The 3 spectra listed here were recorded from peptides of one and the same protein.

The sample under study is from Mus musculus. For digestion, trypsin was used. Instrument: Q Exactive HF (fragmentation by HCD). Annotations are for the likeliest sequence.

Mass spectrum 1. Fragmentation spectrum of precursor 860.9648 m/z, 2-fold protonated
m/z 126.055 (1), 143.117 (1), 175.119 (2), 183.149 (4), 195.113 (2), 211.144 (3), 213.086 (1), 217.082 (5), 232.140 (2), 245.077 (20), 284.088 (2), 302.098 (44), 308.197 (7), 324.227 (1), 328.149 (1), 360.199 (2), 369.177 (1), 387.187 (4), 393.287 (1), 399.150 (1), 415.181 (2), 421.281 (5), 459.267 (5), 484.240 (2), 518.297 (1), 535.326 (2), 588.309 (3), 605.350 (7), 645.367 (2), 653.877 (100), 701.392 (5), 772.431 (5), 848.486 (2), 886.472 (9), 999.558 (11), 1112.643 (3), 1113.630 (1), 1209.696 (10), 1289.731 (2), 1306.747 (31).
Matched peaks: y1 +R 175.119 | y2 +G 232.140 | y3 +Q 360.199 | y4 +V 459.267 | y5 +E 588.309 | y6 +L 701.392 | y7 +A 772.431 | y8 +N 886.472 | y9 +L 999.558 | y10 +I 1112.643 | y11 +P 1209.696 | y11^2 605.350 | y12 +P 1306.747 | y12^2 653.877 | b2 +DE 245.077 | b3 +G 302.098 | b4 +L 415.181 | y12-NH3 1289.731 | y12-NH3^2 645.367 | b3-H2O 284.088 | a2 217.082 | a4 387.187 | int. LP-CO 183.149 | int. PP 195.113 | int. LP 211.144 | int. LPP 308.197 | int. PIL 324.227 | int. LPPI 421.281 | int. PPILN 535.326
Best candidate: DEGLPPILNALEVQGR, 99%

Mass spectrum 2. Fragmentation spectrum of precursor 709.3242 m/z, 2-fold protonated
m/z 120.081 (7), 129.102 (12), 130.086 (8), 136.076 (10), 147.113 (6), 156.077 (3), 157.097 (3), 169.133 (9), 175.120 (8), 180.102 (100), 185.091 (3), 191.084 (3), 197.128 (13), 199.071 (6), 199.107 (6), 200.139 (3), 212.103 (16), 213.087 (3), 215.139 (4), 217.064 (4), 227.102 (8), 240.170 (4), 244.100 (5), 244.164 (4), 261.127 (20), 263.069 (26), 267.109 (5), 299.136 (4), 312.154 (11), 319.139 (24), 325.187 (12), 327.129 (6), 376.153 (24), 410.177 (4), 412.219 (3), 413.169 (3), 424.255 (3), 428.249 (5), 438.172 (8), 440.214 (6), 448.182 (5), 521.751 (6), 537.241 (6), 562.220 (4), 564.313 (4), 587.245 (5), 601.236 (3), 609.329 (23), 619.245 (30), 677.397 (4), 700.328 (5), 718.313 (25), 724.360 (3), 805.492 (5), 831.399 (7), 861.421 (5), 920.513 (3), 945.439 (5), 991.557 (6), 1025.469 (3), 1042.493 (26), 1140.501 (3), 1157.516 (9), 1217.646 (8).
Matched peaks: y2 +HY 319.139 | y3 +E 448.182 | y4 +N 562.220 | y5 +G 619.245 | y6 +V 718.313 | y7 +I 831.399 | y8 +N 945.439 | y9 +P 1042.493 | y9^2 521.751 | y10 +D 1157.516 | b2 +IM(+15.99) 261.127 | b3 +D 376.153 | b5 +PN 587.245 | b6 +I 700.328 | y5-H2O 601.236 | y9-NH3 1025.469 | y10-NH3 1140.501 | b2-CH4SO 197.128 | b3-CH4SO 312.154 | int. PNI 325.187 | int. DPN 327.129 | int. PNIV 424.255 | int. GNEH 438.172 | int. DPNI 440.214 | imm Y 136.076
Best candidate: IM(+15.99)DPNIVGNEHY, 99%

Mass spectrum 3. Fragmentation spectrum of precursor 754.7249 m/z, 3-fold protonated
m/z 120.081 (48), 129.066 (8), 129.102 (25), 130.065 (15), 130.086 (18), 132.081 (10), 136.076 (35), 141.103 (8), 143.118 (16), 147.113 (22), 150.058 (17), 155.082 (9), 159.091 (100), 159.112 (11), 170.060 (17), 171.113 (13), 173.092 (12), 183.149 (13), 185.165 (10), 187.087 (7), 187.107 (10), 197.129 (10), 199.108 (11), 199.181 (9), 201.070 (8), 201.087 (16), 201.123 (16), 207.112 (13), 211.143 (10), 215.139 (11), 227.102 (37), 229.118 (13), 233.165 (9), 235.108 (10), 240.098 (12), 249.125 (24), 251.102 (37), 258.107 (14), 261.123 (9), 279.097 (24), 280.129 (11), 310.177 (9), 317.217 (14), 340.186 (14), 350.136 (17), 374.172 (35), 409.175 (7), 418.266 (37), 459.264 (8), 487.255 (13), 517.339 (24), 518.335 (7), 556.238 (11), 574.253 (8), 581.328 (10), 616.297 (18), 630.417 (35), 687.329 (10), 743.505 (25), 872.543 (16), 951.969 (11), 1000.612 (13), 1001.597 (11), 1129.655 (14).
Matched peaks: y1 +K 147.113 | y3 +GI 317.217 | y3^2 159.112 | y4 +T 418.266 | y5 +V 517.339 | y6 +L 630.417 | y7 +I 743.505 | y8 +E 872.543 | y9 +Q 1000.612 | y10 +E 1129.655 | b2 +EA 201.087 | b5 +PEF 574.253 | b6 +I 687.329 | y1-H2O 129.102 | y1-NH3 130.086 | y4-NH3^2 201.123 | b3-H2O 280.129 | b4-H2O 409.175 | b5-H2O 556.238 | a2 173.092 | int. PEF 374.172 | int. PEFI 487.255 | int. PEFIE 616.297 | imm F 120.081
Best candidate: EAPEFIEMSVEQEILVTGIK, 99%

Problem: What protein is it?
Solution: ATP synthase F(1) complex catalytic subunit beta, mitochondrial (Atp5f1b, P56480).

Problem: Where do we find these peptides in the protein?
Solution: DEGLPPILNALEVQGR (76-91), EAPEFIEMSVEQEILVTGIK (169-188), IMDPNIVGNEHY (407-418).

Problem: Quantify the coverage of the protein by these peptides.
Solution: That is 48 of 529 residues, so 9%.